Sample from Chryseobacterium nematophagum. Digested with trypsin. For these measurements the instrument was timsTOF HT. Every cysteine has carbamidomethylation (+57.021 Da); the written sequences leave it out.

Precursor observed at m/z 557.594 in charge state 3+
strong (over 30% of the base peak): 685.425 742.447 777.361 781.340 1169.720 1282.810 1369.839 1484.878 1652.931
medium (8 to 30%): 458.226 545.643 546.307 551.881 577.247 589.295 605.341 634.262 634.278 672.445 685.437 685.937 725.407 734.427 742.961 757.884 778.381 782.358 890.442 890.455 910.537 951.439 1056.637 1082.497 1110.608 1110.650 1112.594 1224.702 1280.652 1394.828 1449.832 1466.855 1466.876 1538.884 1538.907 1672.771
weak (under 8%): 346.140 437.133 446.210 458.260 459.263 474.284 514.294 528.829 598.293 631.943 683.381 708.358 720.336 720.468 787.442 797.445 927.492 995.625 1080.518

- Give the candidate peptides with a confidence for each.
  1) KMGEMGFLGMMVDPK 0.90

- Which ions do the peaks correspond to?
  446.210 b4
458.260 y4
577.247 b5
589.295 y5
634.262 b6
720.336 y6
777.361 y7
781.340 b7
890.442 y8
951.439 b9
1082.497 b10

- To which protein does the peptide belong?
  Cyclohex-1-ene-1-carbonyl-CoA dehydrogenase (D1632_13455, A0A3M7LAQ8), residues 44 to 58.

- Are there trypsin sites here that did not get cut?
  The number of missed sites is 1: after K1.

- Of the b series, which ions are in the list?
  b4, b5, b6, b7, b9 and b10.

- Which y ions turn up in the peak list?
  y4, y5, y6, y7 and y8.